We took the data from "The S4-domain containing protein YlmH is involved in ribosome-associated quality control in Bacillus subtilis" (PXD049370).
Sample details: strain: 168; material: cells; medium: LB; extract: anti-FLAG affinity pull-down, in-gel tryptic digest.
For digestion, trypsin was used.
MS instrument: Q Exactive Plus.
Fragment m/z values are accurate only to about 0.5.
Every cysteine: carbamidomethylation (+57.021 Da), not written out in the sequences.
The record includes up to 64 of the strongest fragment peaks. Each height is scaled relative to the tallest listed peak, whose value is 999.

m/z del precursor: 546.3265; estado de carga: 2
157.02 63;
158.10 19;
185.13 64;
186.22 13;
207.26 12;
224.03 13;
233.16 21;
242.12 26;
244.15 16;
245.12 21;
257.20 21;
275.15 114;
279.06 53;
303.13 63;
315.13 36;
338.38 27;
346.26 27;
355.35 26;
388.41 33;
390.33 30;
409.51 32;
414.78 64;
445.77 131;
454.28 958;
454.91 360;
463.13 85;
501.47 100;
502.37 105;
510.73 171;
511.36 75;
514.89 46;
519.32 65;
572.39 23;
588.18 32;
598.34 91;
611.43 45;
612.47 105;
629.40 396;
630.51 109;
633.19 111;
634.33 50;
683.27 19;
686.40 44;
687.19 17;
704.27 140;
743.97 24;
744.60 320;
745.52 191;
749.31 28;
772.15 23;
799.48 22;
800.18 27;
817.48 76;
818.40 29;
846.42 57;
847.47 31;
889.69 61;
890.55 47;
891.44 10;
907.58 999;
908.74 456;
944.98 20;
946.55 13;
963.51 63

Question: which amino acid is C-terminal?
That is lysine (K).

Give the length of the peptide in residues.
Peptide length = 9 residues.

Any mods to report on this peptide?
Modifications to report: none.

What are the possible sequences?
AIYDQLIKK [firm]

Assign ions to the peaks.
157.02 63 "a2";
158.10 19 "?";
185.13 64 "b2";
186.22 13 "?";
207.26 12 "?";
224.03 13 "?";
233.16 21 "?";
242.12 26 "?";
244.15 16 "?";
245.12 21 "?";
257.20 21 "y2-H2O";
275.15 114 "y2";
279.06 53 "?";
303.13 63 "?";
315.13 36 "?";
338.38 27 "?";
346.26 27 "?";
355.35 26 "?";
388.41 33 "y3";
390.33 30 "?";
409.51 32 "?";
414.78 64 "?";
445.77 131 "?";
454.28 958 "y7++";
454.91 360 "?";
463.13 85 "b4";
501.47 100 "y4";
502.37 105 "?";
510.73 171 "y8++";
511.36 75 "?";
514.89 46 "?";
519.32 65 "?";
572.39 23 "?";
588.18 32 "?";
598.34 91 "?";
611.43 45 "y5-H2O";
612.47 105 "y5-NH3";
629.40 396 "y5";
630.51 109 "y5 M+1";
633.19 111 "?";
634.33 50 "?";
683.27 19 "?";
686.40 44 "b6-H2O";
687.19 17 "?";
704.27 140 "b6";
743.97 24 "?";
744.60 320 "y6";
745.52 191 "y6 M+1";
749.31 28 "?";
772.15 23 "?";
799.48 22 "b7-H2O";
800.18 27 "?";
817.48 76 "b7";
818.40 29 "b7 M+1";
846.42 57 "?";
847.47 31 "?";
889.69 61 "?";
890.55 47 "?";
891.44 10 "?";
907.58 999 "y7";
908.74 456 "y7 M+1";
944.98 20 "?";
946.55 13 "?";
963.51 63 "?"